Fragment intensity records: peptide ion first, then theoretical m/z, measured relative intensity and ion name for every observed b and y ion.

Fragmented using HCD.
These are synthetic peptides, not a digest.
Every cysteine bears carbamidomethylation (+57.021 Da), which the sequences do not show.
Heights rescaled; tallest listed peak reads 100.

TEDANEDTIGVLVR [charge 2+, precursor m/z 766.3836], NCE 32
	175.119: 31 "y1+"
	231.098: 59 "b2+"
	274.187: 18 "y2+"
	346.124: 77 "b3+"
	387.271: 61 "y3+"
	417.162: 12 "b4+"
	486.340: 11 "y4+"
	531.205: 6 "b5+"
	543.361: 100 "y5+"
	656.445: 38 "y6+"
	660.247: 9 "b6+"
	757.493: 71 "y7+"
	775.274: 2 "b7+"
	872.520: 98 "y8+"
	876.322: 2 "b8+"
	1001.563: 62 "y9+"
	1115.605: 74 "y10+"
	1186.643: 35 "y11+"
	1301.670: 65 "y12+"

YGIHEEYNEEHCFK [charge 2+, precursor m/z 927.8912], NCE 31
	147.113: 4 "y1+"
	221.092: 3 "b2+"
	294.181: 14 "y2+"
	454.212: 39 "y3+"
	471.235: 30 "b4+"
	591.271: 28 "y4+"
	600.278: 25 "b5+"
	692.777: 3 "y10++"
	701.289: 21 "b11++"
	720.313: 13 "y5+"
	729.320: 21 "b6+"
	761.307: 100 "y11++"
	781.304: 23 "b12++"
	817.849: 10 "y12++"
	846.360: 22 "y13++"
	849.356: 8 "y6+"
	854.838: 10 "b13++"
	892.384: 13 "b7+"
	963.399: 20 "y7+"
	1006.427: 4 "b8+"
	1126.462: 26 "y8+"
	1135.469: 14 "b9+"
	1255.505: 39 "y9+"
	1264.512: 23 "b10+"
	1384.547: 47 "y10+"
	1401.571: 12 "b11+"
	1521.606: 10 "y11+"

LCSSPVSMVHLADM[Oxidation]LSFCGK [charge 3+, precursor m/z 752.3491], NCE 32
	147.113: 14 "y1+"
	204.134: 20 "y2+"
	274.122: 87 "b2+"
	361.154: 15 "b3+"
	364.165: 36 "y3+"
	511.233: 25 "y4+"
	598.265: 27 "y5+"
	647.800: 17 "y11++"
	697.334: 13 "y12++"
	762.854: 4 "y13++"
	806.370: 34 "y14++"
	855.904: 11 "y15++"
	858.385: 21 "y7+"
	872.907: 27 "b16++"
	904.431: 100 "y16++"
	947.947: 32 "y17++"
	973.412: 22 "y8+"
	991.463: 81 "y18++"
	1026.457: 4 "b18++"
	1044.449: 42 "y9+"
	1071.478: 23 "y19++"
	1157.533: 41 "y10+"
	1294.592: 41 "y11+"
	1393.660: 11 "y12+"
	1611.733: 4 "y14+"

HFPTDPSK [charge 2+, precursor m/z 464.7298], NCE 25
	147.113: 8 "y1+"
	234.145: 6 "y2+"
	285.135: 100 "b2+"
	331.198: 95 "y3+"
	396.200: 3 "y7++"
	446.225: 2 "y4+"
	547.272: 1 "y5+"
	598.262: 64 "b5+"
	644.325: 100 "y6+"
	782.347: 4 "b7+"
	791.393: 20 "y7+"

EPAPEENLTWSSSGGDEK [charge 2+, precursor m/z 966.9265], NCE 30
	147.113: 7 "y1+"
	227.103: 51 "b2+"
	276.155: 23 "y2+"
	298.140: 24 "b3+"
	391.182: 6 "y3+"
	448.204: 11 "y4+"
	505.225: 28 "y5+"
	524.235: 3 "b5+"
	592.257: 28 "y6+"
	679.289: 46 "y7+"
	766.321: 95 "y8+"
	767.321: 10 "b7+"
	818.360: 68 "y15++"
	853.879: 9 "y16++"
	902.405: 2 "y17++"
	952.401: 79 "y9+"
	1053.448: 100 "y10+"
	1166.532: 30 "y11+"
	1167.532: 3 "b10+"
	1280.575: 32 "y12+"
	1409.618: 24 "y13+"
	1538.661: 3 "y14+"
	1635.713: 19 "y15+"
	1706.750: 3 "y16+"

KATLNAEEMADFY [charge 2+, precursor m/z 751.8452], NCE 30
	182.081: 44 "y1+"
	200.139: 3 "b2+"
	301.187: 4 "b3+"
	329.150: 58 "y2+"
	364.701: 2 "b7++"
	414.271: 9 "b4+"
	429.222: 9 "b8++"
	444.177: 6 "y3+"
	494.742: 6 "b9++"
	515.214: 1 "y4+"
	528.314: 5 "b5+"
	530.261: 4 "b10++"
	587.774: 6 "b11++"
	599.351: 9 "b6+"
	646.254: 3 "y5+"
	728.394: 19 "b7+"
	857.436: 56 "b8+"
	988.477: 28 "b9+"
	1059.514: 20 "b10+"
	1174.541: 100 "b11+"
	1321.609: 6 "b12+"

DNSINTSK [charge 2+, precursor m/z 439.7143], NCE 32
	147.113: 54 "y1+"
	230.077: 42 "b2+"
	234.145: 53 "y2+"
	317.109: 10 "b3+"
	335.193: 37 "y3+"
	449.235: 100 "y4+"
	562.320: 40 "y5+"
	649.352: 72 "y6+"

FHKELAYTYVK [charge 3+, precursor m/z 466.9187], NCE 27
	147.113: 42 "y1+"
	246.181: 31 "y2+"
	255.650: 6 "y4++"
	271.640: 5 "b4++"
	285.135: 47 "b2+"
	328.182: 25 "b5++"
	337.181: 20 "y5++"
	363.700: 41 "b6++"
	372.700: 3 "y6++"
	409.245: 36 "y3+"
	413.230: 8 "b3+"
	445.232: 16 "b7++"
	495.756: 14 "b8++"
	510.292: 100 "y4+"
	542.272: 23 "b4+"
	557.811: 34 "y9++"
	577.287: 12 "b9++"
	626.340: 62 "y10++"
	655.356: 23 "b5+"
	673.356: 98 "y5+"
	726.393: 25 "b6+"
	744.393: 41 "y6+"
	857.477: 6 "y7+"
	889.457: 6 "b7+"
	986.519: 9 "y8+"
	990.504: 6 "b8+"
	1114.614: 2 "y9+"
	1153.568: 3 "b9+"

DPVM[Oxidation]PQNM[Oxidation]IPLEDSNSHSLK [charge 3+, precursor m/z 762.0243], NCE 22
	312.155: 20 "b3+"
	459.191: 35 "b4+"
	613.804: 65 "y11++"
	670.346: 5 "y12++"
	772.395: 5 "y7+"
	798.345: 10 "b7+"
	887.422: 10 "y8+"
	913.441: 100 "y16++"
	945.380: 25 "b8+"
	986.959: 35 "y17++"
	1016.464: 10 "y9+"
	1058.464: 25 "b9+"
	1226.601: 70 "y11+"

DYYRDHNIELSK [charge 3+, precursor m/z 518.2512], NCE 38
	147.113: 41 "y1+"
	234.145: 54 "y2+"
	279.098: 6 "b2+"
	347.229: 25 "y3+"
	425.678: 45 "b6++"
	476.271: 31 "y4+"
	482.699: 100 "b7++"
	539.241: 16 "b8++"
	589.356: 15 "y5+"
	598.262: 11 "b4+"
	603.762: 21 "b9++"
	637.828: 17 "y10++"
	703.398: 6 "y6+"
	713.289: 28 "b5+"
	850.348: 28 "b6+"
	964.391: 10 "b7+"

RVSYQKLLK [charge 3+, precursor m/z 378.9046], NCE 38
	147.113: 53 "y1+"
	256.177: 39 "b2+"
	260.197: 40 "y2+"
	343.209: 100 "b3+"
	373.281: 16 "y3+"
	438.259: 7 "b7++"
	501.376: 7 "y4+"
	506.272: 49 "b4+"
	634.331: 30 "b5+"
	762.426: 10 "b6+"

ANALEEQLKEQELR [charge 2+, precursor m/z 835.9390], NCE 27
	175.119: 26 "y1+"
	186.087: 34 "b2+"
	257.124: 100 "b3+"
	288.203: 52 "y2+"
	370.208: 24 "b4+"
	417.246: 13 "y3+"
	499.251: 18 "b5+"
	522.296: 2 "y8++"
	545.304: 38 "y4+"
	586.817: 17 "y9++"
	628.294: 11 "b6+"
	651.338: 34 "y10++"
	674.347: 68 "y5+"
	692.341: 1 "b12++"
	707.880: 51 "y11++"
	743.399: 63 "y12++"
	756.352: 21 "b7+"
	800.420: 21 "y13++"
	802.442: 73 "y6+"
	869.436: 21 "b8+"
	915.526: 46 "y7+"
	997.531: 4 "b9+"
	1043.584: 41 "y8+"
	1126.574: 16 "b10+"
	1172.627: 57 "y9+"
	1254.632: 4 "b11+"
	1301.670: 57 "y10+"
	1383.675: 15 "b12+"
	1414.754: 13 "y11+"
	1485.791: 6 "y12+"
	1496.759: 4 "b13+"

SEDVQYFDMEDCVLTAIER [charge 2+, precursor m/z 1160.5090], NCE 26
	175.119: 24 "y1+"
	304.162: 52 "y2+"
	332.109: 66 "b3+"
	417.246: 62 "y3+"
	431.177: 76 "b4+"
	488.283: 62 "y4+"
	559.236: 54 "b5+"
	589.330: 85 "y5+"
	702.414: 86 "y6+"
	722.299: 79 "b6+"
	869.368: 37 "b7+"
	945.424: 37 "y15++"
	961.514: 29 "y8+"
	984.395: 12 "b8+"
	1076.541: 73 "y9+"
	1115.435: 9 "b9+"
	1205.583: 78 "y10+"
	1244.478: 10 "b10+"
	1336.624: 59 "y11+"
	1359.505: 8 "b11+"
	1451.651: 100 "y12+"
	1598.719: 77 "y13+"
	1761.782: 39 "y14+"